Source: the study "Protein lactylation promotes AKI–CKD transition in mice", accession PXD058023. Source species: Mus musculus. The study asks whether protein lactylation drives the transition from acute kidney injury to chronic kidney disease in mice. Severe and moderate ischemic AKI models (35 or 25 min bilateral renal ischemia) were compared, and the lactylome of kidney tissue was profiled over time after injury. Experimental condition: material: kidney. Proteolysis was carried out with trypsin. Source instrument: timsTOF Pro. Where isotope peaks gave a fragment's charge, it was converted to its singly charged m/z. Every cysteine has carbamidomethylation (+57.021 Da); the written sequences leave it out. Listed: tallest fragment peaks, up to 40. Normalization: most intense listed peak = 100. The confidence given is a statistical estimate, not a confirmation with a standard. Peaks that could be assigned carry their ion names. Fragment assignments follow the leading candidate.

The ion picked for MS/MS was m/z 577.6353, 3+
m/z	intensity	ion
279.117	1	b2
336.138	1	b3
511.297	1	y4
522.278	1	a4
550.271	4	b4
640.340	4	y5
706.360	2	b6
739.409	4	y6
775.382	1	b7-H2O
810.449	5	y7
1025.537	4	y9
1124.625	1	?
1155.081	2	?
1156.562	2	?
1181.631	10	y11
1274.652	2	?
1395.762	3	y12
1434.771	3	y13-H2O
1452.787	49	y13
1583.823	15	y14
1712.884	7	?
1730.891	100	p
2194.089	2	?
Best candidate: FMGK[hydroxyisobutyryl]GVSQAVEHINK (90%)
Modified residues: hydroxyisobutyrylation on K4; Molecular formula: C76H123N21O23S; Calculated monoisotopic mass: 1729.8821 Da; Bond coverage: 9 of 14; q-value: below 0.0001